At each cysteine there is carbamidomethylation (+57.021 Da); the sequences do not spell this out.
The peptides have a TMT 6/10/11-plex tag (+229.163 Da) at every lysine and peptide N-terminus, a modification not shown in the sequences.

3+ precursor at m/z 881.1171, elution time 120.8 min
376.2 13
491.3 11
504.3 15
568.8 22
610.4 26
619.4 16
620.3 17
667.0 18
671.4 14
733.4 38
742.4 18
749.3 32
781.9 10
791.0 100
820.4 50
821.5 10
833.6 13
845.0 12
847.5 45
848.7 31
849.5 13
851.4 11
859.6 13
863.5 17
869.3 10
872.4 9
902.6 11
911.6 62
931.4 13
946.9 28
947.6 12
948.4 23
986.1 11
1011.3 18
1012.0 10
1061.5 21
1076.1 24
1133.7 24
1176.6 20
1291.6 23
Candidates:
1) ALQEAHQQ[+0.9840]TLDDLQAEEDK (70%)
2) ALQEAHQ[+0.9840]QTLDDLQAEEDK (30%)
Precursor neutral mass: 2640.329 Da
Annotated peaks under the best match:
ion	m/z
b12(2+)	791.0
b14(2+)	911.6
y5	820.4
b13(2+)	847.5
b11(2+)	733.4
y4	749.3
b15(2+)	946.9
b9-H2O(2+)	610.4
b17(2+)	1076.1
b18(2+)	1133.7
y9	1291.6
y6	948.4
b8(2+)	568.8
y7	1061.5
y8	1176.6
b16(2+)	1011.3
b10-H2O(2+)	667.0
b5	742.4
y3	620.3
b9(2+)	619.4
b7(2+)	504.3
b4	671.4
y1	376.2
y6-NH3	931.4
y2	491.3
b14-H2O(2+)	902.6
y15(2+)	986.1
y5 M+1	821.5
b12-H2O(2+)	781.9

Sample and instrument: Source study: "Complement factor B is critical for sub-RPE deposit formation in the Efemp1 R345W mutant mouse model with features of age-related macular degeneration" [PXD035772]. Organism: Mus musculus. Digestion of the proteins employed trypsin. Setup: Orbitrap Fusion Lumos, CID. MS2 resolution: low (0.5 m/z tolerance).